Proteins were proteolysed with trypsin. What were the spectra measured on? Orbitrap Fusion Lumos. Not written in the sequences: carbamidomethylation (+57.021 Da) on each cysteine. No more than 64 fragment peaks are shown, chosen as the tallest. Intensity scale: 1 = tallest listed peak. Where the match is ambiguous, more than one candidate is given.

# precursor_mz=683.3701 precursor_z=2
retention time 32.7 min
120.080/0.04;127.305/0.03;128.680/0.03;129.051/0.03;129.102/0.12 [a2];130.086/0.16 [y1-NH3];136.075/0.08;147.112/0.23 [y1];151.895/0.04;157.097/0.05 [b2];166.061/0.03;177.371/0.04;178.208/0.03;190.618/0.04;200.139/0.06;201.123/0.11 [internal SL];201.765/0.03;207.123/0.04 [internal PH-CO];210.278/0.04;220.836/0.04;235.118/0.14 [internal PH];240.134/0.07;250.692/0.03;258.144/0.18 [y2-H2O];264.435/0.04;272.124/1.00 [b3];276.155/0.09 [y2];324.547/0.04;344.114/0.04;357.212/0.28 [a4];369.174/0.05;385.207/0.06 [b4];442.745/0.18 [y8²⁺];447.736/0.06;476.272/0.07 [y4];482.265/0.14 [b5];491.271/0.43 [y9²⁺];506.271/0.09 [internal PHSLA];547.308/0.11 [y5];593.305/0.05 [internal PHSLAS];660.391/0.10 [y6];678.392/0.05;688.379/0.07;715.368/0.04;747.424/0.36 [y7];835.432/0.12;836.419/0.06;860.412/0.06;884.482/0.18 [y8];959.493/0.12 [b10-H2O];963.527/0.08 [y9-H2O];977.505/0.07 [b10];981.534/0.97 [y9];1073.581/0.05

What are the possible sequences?
VGDIPHSLASIEK (confident, 99%)